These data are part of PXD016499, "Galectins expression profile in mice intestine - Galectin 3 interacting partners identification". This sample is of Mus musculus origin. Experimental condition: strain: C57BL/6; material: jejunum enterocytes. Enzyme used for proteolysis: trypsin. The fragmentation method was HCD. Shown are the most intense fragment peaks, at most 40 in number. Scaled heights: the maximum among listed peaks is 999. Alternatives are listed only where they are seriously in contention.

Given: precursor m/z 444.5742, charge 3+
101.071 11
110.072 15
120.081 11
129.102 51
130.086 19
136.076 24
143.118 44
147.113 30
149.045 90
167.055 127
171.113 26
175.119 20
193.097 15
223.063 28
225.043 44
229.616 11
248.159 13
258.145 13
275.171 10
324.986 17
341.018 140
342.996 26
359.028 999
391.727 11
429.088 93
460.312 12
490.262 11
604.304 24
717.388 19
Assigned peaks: 147.113 [y1], 248.159 [y2], 460.312 [y4], 129.102 [y1-H2O], 130.086 [y1-NH3], 101.071 [imm Q], 110.072 [imm H]
Possible peptides:
* [+26.0157]-HHGQEGSILVTK: 35%
Neutral mass: 1330.701 Da